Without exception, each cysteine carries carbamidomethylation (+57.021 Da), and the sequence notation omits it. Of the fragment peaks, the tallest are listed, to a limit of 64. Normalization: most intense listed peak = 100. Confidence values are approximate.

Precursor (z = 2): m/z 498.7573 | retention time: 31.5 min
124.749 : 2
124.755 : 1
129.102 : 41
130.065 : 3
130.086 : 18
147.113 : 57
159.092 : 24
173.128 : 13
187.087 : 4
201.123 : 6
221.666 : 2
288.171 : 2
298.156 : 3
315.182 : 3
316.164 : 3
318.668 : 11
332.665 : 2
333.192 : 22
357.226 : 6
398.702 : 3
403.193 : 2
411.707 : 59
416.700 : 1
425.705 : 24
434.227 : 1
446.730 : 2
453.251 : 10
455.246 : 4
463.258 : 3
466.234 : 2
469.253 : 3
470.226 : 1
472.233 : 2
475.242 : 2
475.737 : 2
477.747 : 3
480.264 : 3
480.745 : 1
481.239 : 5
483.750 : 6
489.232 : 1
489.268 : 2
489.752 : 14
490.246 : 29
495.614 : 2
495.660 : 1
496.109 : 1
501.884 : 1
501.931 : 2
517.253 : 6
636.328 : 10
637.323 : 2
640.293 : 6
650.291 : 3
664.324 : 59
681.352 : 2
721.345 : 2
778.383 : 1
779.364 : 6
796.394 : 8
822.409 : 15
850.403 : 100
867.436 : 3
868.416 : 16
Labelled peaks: 850.403 [b6]; 664.324 [b5]; 147.113 [y1]; 129.102 [y1-18]; 490.246 [precursor-17^2]; 425.705 [b6^2]; 159.092 [imm. W]; 333.192 [y2]; 130.086 [y1-17]; 822.409 [a6]; 489.752 [precursor-18^2]; 173.128 [a2]; 636.328 [a5]; 796.394 [y5]; 779.364 [y5-17]; 640.293 [y4]; 517.253 [b4]; 201.123 [b2]; 357.226 [b3]; 455.246 [y6^2]; 480.264 [y3]; 315.182 [y2-18]; 316.164 [y2-17]; 398.702 [y5^2]; 650.291 [int RCFW]; 332.665 [b5^2]; 446.730 [y6-17^2]; 416.700 [b6-18^2]
Call: SLRCFWK, almost certain, 99%
PTMs: only the fixed ones; Monoisotopic mass: 995.5011 Da; Error: -1.1 ppm; Share of listed intensity explained: 74%; Order not fixed by the main ion series: none

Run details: Experimental condition: run type: standard. The fragments were produced by HCD. Origin: chemical peptide synthesis.